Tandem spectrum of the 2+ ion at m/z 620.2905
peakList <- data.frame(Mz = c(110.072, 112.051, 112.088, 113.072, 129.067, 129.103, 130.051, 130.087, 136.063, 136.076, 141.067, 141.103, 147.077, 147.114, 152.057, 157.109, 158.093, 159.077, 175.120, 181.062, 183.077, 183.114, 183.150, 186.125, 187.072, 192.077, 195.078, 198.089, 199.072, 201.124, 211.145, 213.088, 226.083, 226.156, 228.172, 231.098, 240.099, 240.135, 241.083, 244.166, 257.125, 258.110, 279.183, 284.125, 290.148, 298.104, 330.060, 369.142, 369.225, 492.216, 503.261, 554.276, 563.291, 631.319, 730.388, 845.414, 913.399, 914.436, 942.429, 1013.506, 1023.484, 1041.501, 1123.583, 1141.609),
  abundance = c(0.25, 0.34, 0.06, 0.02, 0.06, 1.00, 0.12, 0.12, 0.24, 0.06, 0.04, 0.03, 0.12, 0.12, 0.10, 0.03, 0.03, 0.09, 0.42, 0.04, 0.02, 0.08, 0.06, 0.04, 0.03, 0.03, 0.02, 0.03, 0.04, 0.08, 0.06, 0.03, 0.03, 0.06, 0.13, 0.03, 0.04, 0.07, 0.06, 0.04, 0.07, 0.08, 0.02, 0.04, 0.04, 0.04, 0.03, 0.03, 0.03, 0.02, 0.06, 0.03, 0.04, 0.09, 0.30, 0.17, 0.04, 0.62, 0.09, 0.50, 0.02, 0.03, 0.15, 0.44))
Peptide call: KVS[+79.9663]DVQNVDR (confident, 99%)
PTMs: phosphorylation on S3
Matched intensity: 35%
Cleavages seen: 7 of 9
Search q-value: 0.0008
Source protein: chitin synthase (A0A913X4U7)
Protein's organism: Exaiptasia diaphana
Order taken from the database: K1-V2, N7-V8
Fragment annotation: y1 = 175.12; y2 = 290.15; y4 = 503.26; y5 = 631.32; y6 = 730.39; y7 = 845.41; b2 = 228.17; y1-H2O = 157.11; y1-NH3 = 158.09; y8-H3PO4 = 914.44; y9-H3PO4 = 1013.51; b2-NH3 = 211.15; immonium R-NH3 = 112.09

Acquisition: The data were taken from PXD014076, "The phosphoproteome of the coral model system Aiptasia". The origin of the sample is Exaiptasia diaphana. Urea lysis, FASP trypsin/Lys-C digestion, high pH reversed-phase fractionation, TiO2 phosphopeptide enrichment, nanoLC on C18 with Q Exactive HF (DDA) or Orbitrap Fusion Lumos (DIA). The sample: material: whole anemones; extract: TiO2 phosphopeptide enrichment after high pH fractionation. Cleaved with trypsin. The peak lists were processed by MaxQuant, which moves fragments of known charge to their 1+ m/z.